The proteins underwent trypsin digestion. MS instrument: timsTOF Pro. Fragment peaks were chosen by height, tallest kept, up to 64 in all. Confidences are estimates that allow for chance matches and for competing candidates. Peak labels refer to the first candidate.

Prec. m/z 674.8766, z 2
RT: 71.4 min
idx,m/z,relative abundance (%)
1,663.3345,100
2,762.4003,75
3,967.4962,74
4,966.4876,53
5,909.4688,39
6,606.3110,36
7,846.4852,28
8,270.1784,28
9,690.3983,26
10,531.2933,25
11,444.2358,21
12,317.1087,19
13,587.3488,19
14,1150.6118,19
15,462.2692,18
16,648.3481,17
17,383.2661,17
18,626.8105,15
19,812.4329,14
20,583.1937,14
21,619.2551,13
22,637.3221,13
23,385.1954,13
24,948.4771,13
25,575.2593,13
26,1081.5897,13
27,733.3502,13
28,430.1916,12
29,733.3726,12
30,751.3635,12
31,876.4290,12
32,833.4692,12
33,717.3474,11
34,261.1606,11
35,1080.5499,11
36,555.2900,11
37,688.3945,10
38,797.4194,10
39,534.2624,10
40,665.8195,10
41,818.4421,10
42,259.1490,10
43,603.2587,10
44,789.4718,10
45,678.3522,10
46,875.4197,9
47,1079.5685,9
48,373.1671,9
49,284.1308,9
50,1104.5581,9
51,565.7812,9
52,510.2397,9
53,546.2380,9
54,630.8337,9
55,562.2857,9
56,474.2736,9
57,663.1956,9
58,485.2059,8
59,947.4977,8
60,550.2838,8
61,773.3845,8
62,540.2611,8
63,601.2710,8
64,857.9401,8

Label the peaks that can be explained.
270.1784 b3; 317.1087 internal GGSD; 383.2661 b4; 531.2933 y11-H2O++; 587.3488 b6; 606.3110 y6; 663.3345 y7; 762.4003 y8; 909.4688 y9; 948.4771 y10-H2O; 966.4876 y10; 1079.5685 y11; 1150.6118 y12

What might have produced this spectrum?
VVAIGFVGGSDLSK (very high, 99%)

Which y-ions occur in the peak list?
y6, y7, y8, y9, y10, y11 and y12.

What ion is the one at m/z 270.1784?
The ion observed at m/z 270.1784 is b3. It represents the first 3 residues (VVA), charge 1+.

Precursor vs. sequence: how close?
The mass error is -0.9 ppm, as the calculated m/z is 674.8772.